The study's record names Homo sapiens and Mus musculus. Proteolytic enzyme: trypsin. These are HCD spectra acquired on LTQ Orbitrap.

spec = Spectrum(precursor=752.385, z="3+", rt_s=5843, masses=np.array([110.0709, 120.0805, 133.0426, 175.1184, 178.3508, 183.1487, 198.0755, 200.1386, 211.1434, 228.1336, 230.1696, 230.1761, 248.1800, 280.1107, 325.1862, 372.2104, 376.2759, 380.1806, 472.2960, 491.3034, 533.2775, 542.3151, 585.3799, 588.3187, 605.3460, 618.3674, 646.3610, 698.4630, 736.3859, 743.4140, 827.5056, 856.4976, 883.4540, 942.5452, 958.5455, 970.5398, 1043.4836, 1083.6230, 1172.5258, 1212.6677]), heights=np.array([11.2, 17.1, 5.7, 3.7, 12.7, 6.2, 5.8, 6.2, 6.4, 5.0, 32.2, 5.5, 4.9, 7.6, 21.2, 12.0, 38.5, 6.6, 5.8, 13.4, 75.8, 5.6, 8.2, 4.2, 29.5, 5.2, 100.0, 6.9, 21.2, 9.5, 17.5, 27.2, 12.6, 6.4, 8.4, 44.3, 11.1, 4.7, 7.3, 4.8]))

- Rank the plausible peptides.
  [TMT6plex]-STDLPLNIEC[Carbamidomethyl]FMNDK[TMT6plex]
Est. probability: 0.99
Lower-ranked matches: none found

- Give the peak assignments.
  b4 646.3610 | b3 533.2775 | b7 970.5398 | y1 376.2759 | cleaved tag 230.1696 | y3 605.3460 | b6 856.4976 | internal PLN 325.1862 | y4 736.3859 | F immonium 120.0805 | y2 491.3034 | y5 883.4540 | y6 1043.4836 | b5 743.4140 | y7 1172.5258 | internal LP 211.1434 | a7 942.5452 | internal LP-CO 183.1487 | internal LN-CO 200.1386 | C(cam) immonium 133.0426 | a4 618.3674 | internal LN 228.1336 | b9 1212.6677 | b8 1083.6230 | y3-NH3 588.3187

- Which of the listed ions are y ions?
  y1, y2, y3, y4, y5, y6 and y7.